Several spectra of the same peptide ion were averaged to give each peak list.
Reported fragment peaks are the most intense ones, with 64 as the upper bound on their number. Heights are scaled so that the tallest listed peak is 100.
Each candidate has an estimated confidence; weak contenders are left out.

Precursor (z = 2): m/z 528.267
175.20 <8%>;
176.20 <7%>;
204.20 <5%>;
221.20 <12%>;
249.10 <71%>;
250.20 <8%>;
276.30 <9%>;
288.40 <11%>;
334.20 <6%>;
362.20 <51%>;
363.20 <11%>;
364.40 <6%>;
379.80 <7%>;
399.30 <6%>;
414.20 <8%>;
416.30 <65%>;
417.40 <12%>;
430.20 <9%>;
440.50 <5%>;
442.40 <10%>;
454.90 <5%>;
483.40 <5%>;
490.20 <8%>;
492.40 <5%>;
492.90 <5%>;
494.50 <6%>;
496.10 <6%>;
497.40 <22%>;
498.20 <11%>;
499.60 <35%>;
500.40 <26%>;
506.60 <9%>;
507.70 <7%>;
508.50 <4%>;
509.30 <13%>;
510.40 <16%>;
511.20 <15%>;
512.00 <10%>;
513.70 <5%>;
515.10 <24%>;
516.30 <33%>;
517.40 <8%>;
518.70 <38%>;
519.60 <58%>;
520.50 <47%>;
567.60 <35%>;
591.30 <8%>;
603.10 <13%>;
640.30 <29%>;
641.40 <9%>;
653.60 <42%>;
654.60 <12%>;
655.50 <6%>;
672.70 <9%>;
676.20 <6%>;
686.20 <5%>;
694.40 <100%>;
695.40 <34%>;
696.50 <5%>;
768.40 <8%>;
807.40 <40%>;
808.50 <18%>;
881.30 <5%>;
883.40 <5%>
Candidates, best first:
1. Q(-17.03)HIYDGALR	almost certain
Modifications: cyclisation to pyroglutamate on Q1; Chemical formula: C47H70N14O14; Matched intensity: 48%; Source protein: Mannosyl-oligosaccharide glucosidase (Mogs, O88941); Protein positions: 158-166
Peaks accounted for:
  694.40 y6
  249.10 b2
  416.30 y4
  519.60 p-H2O^2
  362.20 b3
  807.40 y7
  695.40 y6 isotope
  640.30 b5
  808.50 y7 isotope
  417.40 y4 isotope
  221.20 a2
  363.20 b3 isotope
  641.40 b5 isotope
  175.20 y1
  768.40 b7
  334.20 a3
  399.30 y4-NH3
  881.30 b8

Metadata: The sample is from Rattus norvegicus. Fragmentation used: CID. Low-resolution MS/MS; allow 0.5 m/z on fragment masses.